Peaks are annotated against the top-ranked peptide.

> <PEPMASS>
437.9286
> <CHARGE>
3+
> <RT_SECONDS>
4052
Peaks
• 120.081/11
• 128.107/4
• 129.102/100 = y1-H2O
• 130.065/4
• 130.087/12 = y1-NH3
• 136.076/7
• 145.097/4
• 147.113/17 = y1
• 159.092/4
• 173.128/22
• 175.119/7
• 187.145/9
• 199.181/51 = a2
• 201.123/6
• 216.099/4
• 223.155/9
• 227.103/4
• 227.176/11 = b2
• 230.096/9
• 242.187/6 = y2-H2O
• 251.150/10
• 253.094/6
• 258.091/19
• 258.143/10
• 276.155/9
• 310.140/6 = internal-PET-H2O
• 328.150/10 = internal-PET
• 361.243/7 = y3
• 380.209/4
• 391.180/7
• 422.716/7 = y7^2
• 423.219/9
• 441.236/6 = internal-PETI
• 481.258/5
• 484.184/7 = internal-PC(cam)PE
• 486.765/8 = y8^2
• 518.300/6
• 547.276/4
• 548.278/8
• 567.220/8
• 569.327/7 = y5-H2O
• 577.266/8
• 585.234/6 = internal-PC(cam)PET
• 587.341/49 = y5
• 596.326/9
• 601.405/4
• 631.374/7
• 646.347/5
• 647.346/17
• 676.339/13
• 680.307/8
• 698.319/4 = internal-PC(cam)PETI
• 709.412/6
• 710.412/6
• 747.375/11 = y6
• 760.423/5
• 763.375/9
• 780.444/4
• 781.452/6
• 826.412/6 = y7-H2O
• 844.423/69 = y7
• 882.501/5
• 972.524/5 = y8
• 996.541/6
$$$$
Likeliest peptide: LLLKPC(cam)PETIK
Confidence in the match: secure, 99%
Mods: carbamidomethylation on C6 | Elemental formula: C60H106N14O16S | Monoisotopic mass: 1310.7632 Da | Intensity explained: 55% | Cleavages seen: 7 of 10 | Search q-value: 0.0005 | Species: Homo sapiens

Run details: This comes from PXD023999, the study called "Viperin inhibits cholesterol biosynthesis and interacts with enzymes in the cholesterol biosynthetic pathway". This sample is of Homo sapiens origin. Protein digestion was performed with trypsin. Instrument = Orbitrap Fusion; fragmentation = HCD.